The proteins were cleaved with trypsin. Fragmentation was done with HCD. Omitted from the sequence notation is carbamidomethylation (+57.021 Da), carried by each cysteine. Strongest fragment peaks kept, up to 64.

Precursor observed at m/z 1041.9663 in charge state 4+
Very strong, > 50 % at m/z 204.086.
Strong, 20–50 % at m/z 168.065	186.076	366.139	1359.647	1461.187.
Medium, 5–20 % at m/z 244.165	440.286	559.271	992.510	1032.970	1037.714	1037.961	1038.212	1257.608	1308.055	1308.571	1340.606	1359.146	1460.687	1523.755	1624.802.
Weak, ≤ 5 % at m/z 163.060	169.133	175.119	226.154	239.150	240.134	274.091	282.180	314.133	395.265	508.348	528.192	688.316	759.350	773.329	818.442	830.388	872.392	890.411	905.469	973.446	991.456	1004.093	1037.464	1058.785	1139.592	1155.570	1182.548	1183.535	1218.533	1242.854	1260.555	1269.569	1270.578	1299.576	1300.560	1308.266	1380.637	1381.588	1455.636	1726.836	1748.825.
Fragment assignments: y2 (244.165); y4 (440.286); y8 (818.442); y9 (905.469); y10 (992.510); y11 (1155.570); b27³⁺ (1004.093); y2-H2O (226.154); b2-H2O (239.150); b2-NH3 (240.134); prec-H2O⁴⁺ (1037.464); prec-NH3⁴⁺ (1037.714); prec-NH3⁴⁺ 13C (1037.961); prec-NH3⁴⁺ 13C2 (1038.212)
Best hit: QKPATETSM[+15.9949]NTASHSLCEQTM[+15.9949]VNSENTYSSGSSFPVPK (about even)